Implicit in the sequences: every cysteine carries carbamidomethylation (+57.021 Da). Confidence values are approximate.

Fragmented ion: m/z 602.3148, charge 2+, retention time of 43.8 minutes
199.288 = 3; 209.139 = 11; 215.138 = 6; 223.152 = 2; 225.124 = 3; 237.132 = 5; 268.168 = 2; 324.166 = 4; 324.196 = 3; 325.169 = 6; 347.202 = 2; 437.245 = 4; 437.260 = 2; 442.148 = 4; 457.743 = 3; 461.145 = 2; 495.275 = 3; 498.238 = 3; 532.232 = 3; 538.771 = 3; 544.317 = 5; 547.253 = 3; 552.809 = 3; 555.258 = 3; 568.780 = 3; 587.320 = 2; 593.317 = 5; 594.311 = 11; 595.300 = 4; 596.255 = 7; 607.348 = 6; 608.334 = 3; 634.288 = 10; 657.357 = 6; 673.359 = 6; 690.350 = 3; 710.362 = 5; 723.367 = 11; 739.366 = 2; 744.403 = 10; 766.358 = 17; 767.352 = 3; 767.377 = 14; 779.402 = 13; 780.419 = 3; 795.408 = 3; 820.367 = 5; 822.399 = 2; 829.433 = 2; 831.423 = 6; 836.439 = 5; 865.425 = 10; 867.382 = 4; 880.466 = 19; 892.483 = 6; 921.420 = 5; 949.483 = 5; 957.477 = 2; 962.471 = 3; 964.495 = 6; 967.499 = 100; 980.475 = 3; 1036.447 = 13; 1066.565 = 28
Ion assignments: 347.202 y(3); 607.348 y(5); 767.377 y(6); 880.466 y(7); 967.499 y(8); 1066.565 y(9); 237.132 b(2); 324.166 b(3); 437.245 b(4); 710.362 b(6); 949.483 y(8)-H2O; 209.139 a(2); 593.317 precursor-H2O²⁺
Match: HVSLCIFTAR [99%]
Modifications: only the fixed ones
Elemental formula: C53H86N16O14S
Calculated monoisotopic mass: 1202.6230 Da
Precursor mass error: -6.6 ppm
Share of listed intensity explained: 45%
Cleavages seen: 7 of 9
Source protein: DNA dC->dU-editing enzyme APOBEC-3G (APOBEC3G, Q9HC16)
Residues: 304-313
Observed mass: 1202.615 Da
Order taken from the database: T8-R10

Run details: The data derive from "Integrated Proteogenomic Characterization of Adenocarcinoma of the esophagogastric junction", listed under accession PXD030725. The sample under study is from Homo sapiens. Recorded for this sample: material: esophagogastric junction tissue. The proteins were cleaved with trypsin. The experiment used autoflex as its mass spectrometer.